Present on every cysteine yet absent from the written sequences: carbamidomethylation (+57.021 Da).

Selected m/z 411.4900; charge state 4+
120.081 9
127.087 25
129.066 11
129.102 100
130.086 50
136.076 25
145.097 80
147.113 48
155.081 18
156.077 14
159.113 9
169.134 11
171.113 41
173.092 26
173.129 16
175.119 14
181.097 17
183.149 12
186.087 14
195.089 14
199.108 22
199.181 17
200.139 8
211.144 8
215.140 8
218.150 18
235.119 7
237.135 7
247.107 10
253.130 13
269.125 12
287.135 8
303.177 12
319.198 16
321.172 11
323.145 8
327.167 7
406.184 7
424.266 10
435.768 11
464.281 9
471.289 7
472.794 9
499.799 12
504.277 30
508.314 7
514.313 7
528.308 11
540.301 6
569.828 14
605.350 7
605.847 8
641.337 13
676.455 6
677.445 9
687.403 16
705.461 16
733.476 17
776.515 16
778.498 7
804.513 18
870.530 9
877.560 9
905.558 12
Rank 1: PTAGPLRPIVHGQTAK - 99%
Modified residues: none; Calculated mass: 1641.9315 Da; Precursor error: -0.4 ppm; Matched intensity: 42%; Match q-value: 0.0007; Order not fixed by the main ion series: P1-T2, P5-V10, G12-Q13
Peaks accounted for:
120.081 9 unassigned
127.087 25 unassigned
129.066 11 unassigned
129.102 100 y1-H2O
130.086 50 y1-NH3
136.076 25 unassigned
145.097 80 unassigned
147.113 48 y1
155.081 18 unassigned
156.077 14 unassigned
159.113 9 unassigned
169.134 11 unassigned
171.113 41 a2
173.092 26 unassigned
173.129 16 unassigned
175.119 14 unassigned
181.097 17 b2-H2O
183.149 12 unassigned
186.087 14 unassigned
195.089 14 unassigned
199.108 22 b2
199.181 17 unassigned
200.139 8 y2-H2O
211.144 8 unassigned
215.140 8 unassigned
218.150 18 y2
235.119 7 unassigned
237.135 7 unassigned
247.107 10 unassigned
253.130 13 unassigned
269.125 12 int. GQT-H2O
287.135 8 int. GQT
303.177 12 unassigned
319.198 16 y3
321.172 11 y6++
323.145 8 int. HGQ
327.167 7 b4
406.184 7 unassigned
424.266 10 int. GPLR
435.768 11 unassigned
464.281 9 unassigned
471.289 7 unassigned
472.794 9 unassigned
499.799 12 unassigned
504.277 30 y5
508.314 7 unassigned
514.313 7 unassigned
528.308 11 unassigned
540.301 6 unassigned
569.828 14 unassigned
605.350 7 unassigned
605.847 8 unassigned
641.337 13 y6
676.455 6 int. PLRPIV
677.445 9 unassigned
687.403 16 y13++
705.461 16 unassigned
733.476 17 unassigned
776.515 16 unassigned
778.498 7 unassigned
804.513 18 unassigned
870.530 9 unassigned
877.560 9 unassigned
905.558 12 unassigned

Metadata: Enzyme: trypsin. Fragmentation type: HCD.